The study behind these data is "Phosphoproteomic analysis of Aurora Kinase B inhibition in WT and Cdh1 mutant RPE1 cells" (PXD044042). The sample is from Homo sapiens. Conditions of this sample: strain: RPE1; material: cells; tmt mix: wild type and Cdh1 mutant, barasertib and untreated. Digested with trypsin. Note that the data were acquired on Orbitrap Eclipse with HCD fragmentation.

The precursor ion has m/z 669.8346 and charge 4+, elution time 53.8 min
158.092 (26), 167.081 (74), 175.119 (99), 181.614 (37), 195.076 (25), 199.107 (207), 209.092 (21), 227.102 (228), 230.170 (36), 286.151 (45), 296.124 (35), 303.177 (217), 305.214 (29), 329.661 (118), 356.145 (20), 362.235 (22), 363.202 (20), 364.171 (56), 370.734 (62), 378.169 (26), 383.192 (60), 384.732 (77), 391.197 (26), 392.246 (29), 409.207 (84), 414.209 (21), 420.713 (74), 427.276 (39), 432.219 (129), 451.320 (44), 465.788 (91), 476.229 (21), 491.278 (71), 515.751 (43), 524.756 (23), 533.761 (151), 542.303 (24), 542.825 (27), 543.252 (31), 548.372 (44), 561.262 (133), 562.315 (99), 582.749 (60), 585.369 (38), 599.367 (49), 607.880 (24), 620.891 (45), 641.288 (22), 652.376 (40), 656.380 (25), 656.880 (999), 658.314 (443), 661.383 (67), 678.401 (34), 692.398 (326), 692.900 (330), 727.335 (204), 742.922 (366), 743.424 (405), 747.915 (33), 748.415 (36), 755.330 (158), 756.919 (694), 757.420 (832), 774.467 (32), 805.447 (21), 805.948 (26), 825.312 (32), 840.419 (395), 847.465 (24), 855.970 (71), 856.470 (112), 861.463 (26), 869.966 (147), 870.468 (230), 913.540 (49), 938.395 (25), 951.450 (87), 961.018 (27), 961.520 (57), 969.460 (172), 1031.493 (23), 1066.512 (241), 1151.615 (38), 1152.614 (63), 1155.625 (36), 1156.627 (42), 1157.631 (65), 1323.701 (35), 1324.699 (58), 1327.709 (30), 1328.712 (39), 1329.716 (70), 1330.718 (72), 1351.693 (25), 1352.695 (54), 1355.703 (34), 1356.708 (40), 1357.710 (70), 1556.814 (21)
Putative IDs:
  (+304.21)-GEAVLRPGLDAEPELS(+79.97)PEEQR | 0.99
Mods: a TMTpro tag on the N-terminus and phosphorylation on S16 | Theoretical neutral mass: 2675.3128 Da | Mass error: -1.3 ppm | Matched intensity: 71% | Backbone bonds with an ion: 19 of 20 | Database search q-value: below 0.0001 | From protein: Protein cholesin (CHLSN, Q9BRJ6) | Precursor neutral mass: 2675.309 Da | Residues whose order the peaks leave open: P7-G8
Fragment assignments: 175.119 y1 | 303.177 y2 | 432.219 y3 | 561.262 y4 | 658.314 y5 | 329.661 y5 2+ | 825.312 y6 | 938.395 y7 | 582.749 y9 2+ | 362.235 b1 | 491.278 b2 | 562.315 b3 | 661.383 b4 | 774.467 b5 | 465.788 b6 2+ | 542.825 b8 2+ | 599.367 b9 2+ | 656.880 b10 2+ | 692.398 b11 2+ | 756.919 b12 2+ | 805.447 b13 2+ | 869.966 b14 2+ | 158.092 y1-NH3 | 286.151 y2-NH3 | 414.209 y3-H2O | 543.252 y4-H2O | 641.288 y5-NH3 | 727.335 y6-H3PO4 | 364.171 y6-H3PO4 2+ | 840.419 y7-H3PO4 | 420.713 y7-H3PO4 2+ | 969.460 y8-H3PO4 | 1066.512 y9-H3PO4 | 533.761 y9-H3PO4 2+ | 913.540 b6-NH3 | 747.915 b12-H2O 2+ | 961.018 b16-H3PO4 2+ | 199.107 int(EP-CO) | 209.092 int(EP-H2O) | 227.102 int(EP) | 356.145 int(EPE) | 383.192 int(PGLD) | 305.214 tag ion | 692.900 b11 2+ isotope | 748.415 b12-H2O 2+ isotope | 757.420 b12 2+ isotope | 805.948 b13 2+ isotope | 870.468 b14 2+ isotope | 961.520 b16-H3PO4 2+ isotope